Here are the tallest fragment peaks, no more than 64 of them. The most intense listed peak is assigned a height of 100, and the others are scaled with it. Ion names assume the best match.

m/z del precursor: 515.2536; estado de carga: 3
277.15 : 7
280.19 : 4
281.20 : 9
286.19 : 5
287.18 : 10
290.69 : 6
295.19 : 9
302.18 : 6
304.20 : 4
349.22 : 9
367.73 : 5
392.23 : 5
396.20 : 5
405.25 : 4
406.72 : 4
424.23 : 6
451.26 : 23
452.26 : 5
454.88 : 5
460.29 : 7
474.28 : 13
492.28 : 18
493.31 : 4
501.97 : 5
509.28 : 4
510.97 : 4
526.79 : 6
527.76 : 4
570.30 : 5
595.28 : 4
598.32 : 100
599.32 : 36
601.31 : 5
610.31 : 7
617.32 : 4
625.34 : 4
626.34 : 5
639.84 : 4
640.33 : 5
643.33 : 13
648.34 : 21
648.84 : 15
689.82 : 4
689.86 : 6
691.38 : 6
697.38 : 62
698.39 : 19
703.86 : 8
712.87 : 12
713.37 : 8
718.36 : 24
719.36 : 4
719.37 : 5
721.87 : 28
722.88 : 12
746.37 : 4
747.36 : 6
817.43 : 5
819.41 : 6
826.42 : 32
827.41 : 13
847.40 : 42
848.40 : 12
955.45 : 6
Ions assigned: 277.15 is y2-H2O | 295.19 is y2 | 349.22 is y5²⁺ | 405.25 is b3 | 424.23 is b7²⁺ | 451.26 is y3 | 452.26 is y3 13C | 492.28 is b4 | 493.31 is b4 13C | 526.79 is y8²⁺ | 570.30 is y9²⁺ | 598.32 is y4 | 599.32 is y4 13C | 625.34 is b10²⁺ | 648.34 is y10²⁺ | 689.86 is b11²⁺ | 697.38 is y5 | 698.39 is y5 13C | 712.87 is y11-H2O²⁺ | 718.36 is b6 | 719.36 is b6 13C | 721.87 is y11²⁺ | 826.42 is y6 | 827.41 is y6 13C | 847.40 is b7 | 848.40 is b7 13C | 955.45 is y7
Proposed sequence: TFRSPEEVFREF - confident
Molecular formula: C71H102N18O21
Share of listed intensity explained: 69%
Bonds covered: 11 of 11
Protein match: DnaJ homolog subfamily B member 2 (DNAJB2, P25686)
Location: 95-106
Protein's organism: Homo sapiens
Precursor neutral mass: 1542.739 Da
Order not fixed by the main ion series: none

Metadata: Origin (species): Homo sapiens. Conditions of this sample: material: neural retina; clinical group: healthy (no visual impairment). The sample was digested using chymotrypsin. The spectra were recorded on timsTOF Pro 2. The fragment scans are low resolution (about ±0.5 m/z).